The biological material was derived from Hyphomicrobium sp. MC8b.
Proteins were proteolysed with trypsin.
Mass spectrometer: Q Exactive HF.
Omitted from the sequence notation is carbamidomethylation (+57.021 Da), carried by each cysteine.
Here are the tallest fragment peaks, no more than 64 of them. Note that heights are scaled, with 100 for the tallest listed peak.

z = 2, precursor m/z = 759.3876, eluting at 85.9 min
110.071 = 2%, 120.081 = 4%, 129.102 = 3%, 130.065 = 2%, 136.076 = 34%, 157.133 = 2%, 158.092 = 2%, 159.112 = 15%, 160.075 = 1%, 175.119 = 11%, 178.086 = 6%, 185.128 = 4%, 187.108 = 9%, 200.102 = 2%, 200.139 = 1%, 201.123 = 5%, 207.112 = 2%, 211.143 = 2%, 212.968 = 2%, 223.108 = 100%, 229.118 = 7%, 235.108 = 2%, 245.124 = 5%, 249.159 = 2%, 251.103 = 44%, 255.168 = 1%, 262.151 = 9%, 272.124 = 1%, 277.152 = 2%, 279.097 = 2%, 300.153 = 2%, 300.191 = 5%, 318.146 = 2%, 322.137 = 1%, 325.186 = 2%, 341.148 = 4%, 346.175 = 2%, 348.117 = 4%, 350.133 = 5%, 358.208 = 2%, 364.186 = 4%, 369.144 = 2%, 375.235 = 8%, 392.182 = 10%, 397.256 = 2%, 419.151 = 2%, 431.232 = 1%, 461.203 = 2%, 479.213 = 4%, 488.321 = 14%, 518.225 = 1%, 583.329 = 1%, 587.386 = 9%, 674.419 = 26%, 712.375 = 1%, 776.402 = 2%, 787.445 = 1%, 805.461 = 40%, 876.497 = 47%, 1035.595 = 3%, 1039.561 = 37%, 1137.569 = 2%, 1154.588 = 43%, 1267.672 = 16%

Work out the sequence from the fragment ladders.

The precursor, m/z 759.3876 with charge state 2+, has neutral mass 1516.761 Da.

From a start of water plus a proton (19.018), the y ions read from the C-terminal end:
y1 175.119: +156.101 = R
y2 262.151: +87.032 = S
y3 375.235: +113.084 = L/I
y4 488.321: +113.086 = L/I
y5 587.386: +99.065 = V
y6 674.419: +87.033 = S
y7 805.461: +131.042 = M
y8 876.497: +71.036 = A
y9 1039.561: +163.064 = Y
y10 1154.588: +115.027 = D
y11 1267.672: +113.084 = L/I
Intact peptide (MH+) less the final y ion: 250.10 = a mass that would fit S + Y

b series | from N-terminus | start H+ (1.007):
b2 251.103: +250.096 = a mass that would fit S + Y
b3 364.186: +113.083 = L/I
b4 479.213: +115.027 = D

That gives [250.096]LDYAMSVLLSR; these steps do not settle the rest. I and L are not distinguished.

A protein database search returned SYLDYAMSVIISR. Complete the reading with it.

250.096 Da is SY, whose residues add up to 250.095.
Its calculated mass is 1516.760 Da, and the precursor gives 1516.761.

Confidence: 0.99
Assignments: a2 = 223.11; y8 = 876.50; b2 = 251.10; y10 = 1154.59; y7 = 805.46; y9 = 1039.56; imm. Y = 136.08; y6 = 674.42; y11 = 1267.67; int. SV-CO = 159.11; y4 = 488.32; y1 = 175.12; int. YLD = 392.18; y2 = 262.15; y5 = 587.39; int. SV = 187.11; y3 = 375.24; int. LD = 229.12; int. SVI = 300.19; int. DYA = 350.13; int. IS = 201.12; y2-NH3 = 245.12; b3 = 364.19; b4 = 479.21; y1-NH3 = 158.09; b3-H2O = 346.18; y10-NH3 = 1137.57; int. DY = 279.10; b4-H2O = 461.20; int. YA = 235.11; y3-NH3 = 358.21; int. MSV = 318.15; int. YA-CO = 207.11; y7-H2O = 787.45; int. MSVI = 431.23